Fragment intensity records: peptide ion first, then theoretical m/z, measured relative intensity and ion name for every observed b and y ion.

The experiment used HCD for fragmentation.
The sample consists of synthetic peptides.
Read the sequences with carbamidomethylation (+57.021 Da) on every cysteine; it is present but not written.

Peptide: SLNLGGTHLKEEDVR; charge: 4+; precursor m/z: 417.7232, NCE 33
175.12	130	y1
201.12	120	b2
274.19	999	y2
315.17	20	b3
342.52	20	y8(3+)
388.20	20	y6(2+)
389.21	60	y3
395.21	20	y10(3+)
414.21	30	y11(3+)
444.74	20	y7(2+)
451.91	10	y12(3+)
513.27	110	y8(2+)
518.26	70	y4
563.80	30	y9(2+)
592.31	60	y10(2+)
620.82	390	y11(2+)
647.30	160	y5
677.36	60	y12(2+)
775.39	190	y6
888.48	130	y7
1025.54	10	y8

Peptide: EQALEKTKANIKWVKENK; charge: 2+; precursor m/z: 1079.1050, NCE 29
261.16	348	y2
329.15	434	b3
390.20	521	y3
442.23	174	b4
518.29	956	y4
571.27	261	b5
617.36	434	y5
793.97	217	y13(2+)
800.41	217	b7
803.44	999	y6
820.46	391	b14(2+)
858.49	217	y14(2+)
884.51	434	b15(2+)
915.04	261	y15(2+)
928.51	261	b8
931.54	348	y7
949.03	521	b16(2+)
950.55	434	y16(2+)
999.55	217	b9
1006.05	739	b17(2+)
1014.58	217	y17(2+)
1226.67	391	b11
1229.70	565	y10
1354.77	391	b12
1357.80	304	y11
1458.84	478	y12
1586.94	174	y13
1639.92	217	b14

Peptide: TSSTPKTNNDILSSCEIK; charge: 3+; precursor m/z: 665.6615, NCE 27
147.11	100	y1
189.09	280	b2
260.20	70	y2
362.17	20	y6(2+)
377.17	60	b4
418.71	40	y7(2+)
523.74	60	b10(2+)
549.27	90	y4
580.28	30	b11(2+)
636.30	170	y5
723.33	769	y6
761.38	50	y13(2+)
809.91	999	y14(2+)
817.41	40	b8
836.42	799	y7
860.43	140	y15(2+)
903.95	60	y16(2+)
947.46	60	y17(2+)
949.50	120	y8
1046.47	140	b10
1064.53	60	y9
1159.56	50	b11
1178.57	40	y10

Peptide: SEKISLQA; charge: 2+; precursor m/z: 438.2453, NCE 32
217.08	255	b2
218.11	122	y2
345.18	173	b3
458.26	296	b4
545.29	999	b5
658.38	510	b6
659.41	235	y6

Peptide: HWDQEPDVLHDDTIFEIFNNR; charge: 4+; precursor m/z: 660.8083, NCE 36
175.12	210	y1
289.16	60	y2
324.15	320	b2
403.20	330	y3
439.17	50	b3
550.27	999	y4
629.29	70	b10(2+)
663.36	619	y5
696.27	170	b5
744.31	320	b12(2+)
792.40	320	y6
794.84	250	b13(2+)
908.35	70	b7
939.47	170	y7
1007.42	80	b8
1120.51	220	b9